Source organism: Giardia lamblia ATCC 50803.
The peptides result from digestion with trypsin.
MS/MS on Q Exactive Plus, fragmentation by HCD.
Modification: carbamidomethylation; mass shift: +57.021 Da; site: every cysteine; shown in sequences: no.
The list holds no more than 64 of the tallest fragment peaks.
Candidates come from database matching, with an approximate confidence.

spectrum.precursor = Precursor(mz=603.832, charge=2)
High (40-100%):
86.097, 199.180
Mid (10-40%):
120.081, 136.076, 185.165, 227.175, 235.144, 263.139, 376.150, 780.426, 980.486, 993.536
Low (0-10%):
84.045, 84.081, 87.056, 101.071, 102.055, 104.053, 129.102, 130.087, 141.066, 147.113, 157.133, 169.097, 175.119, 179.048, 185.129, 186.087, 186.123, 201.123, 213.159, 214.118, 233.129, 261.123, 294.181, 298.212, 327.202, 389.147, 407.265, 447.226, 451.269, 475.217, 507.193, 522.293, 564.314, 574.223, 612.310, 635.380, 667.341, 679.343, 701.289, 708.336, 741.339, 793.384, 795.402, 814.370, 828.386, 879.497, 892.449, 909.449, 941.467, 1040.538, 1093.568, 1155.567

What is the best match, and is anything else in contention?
{"LLANCLDLFK": "99%"}

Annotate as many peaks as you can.
- 147.113: y1 +K
- 294.181: y2 +F
- 407.265: y3 +L
- 522.293: y4 +D
- 635.380: y5 +L
- 795.402: y6 +C
- 909.449: y7 +N
- 980.486: y8 +A
- 1093.568: y9 +L
- 227.175: b2 +LL
- 298.212: b3 +A
- 129.102: y1-H2O
- 130.087: y1-NH3
- 199.180: a2
- 157.133: LA-CO internal
- 185.129: LA internal
- 186.087: AN internal
- 389.147: CLD internal
- 84.081: imm. K-NH3
- 86.097: imm. L/I
- 87.056: imm. N
- 120.081: imm. F

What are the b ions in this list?
b2 and b3.

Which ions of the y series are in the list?
y1, y2, y3, y4, y5, y6, y7, y8 and y9.

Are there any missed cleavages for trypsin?
Missed sites: 0.

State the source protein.
T-complex protein 1 subunit delta (GL50803_0017482, A8BFG4, Giardia intestinalis), residues 99 to 108.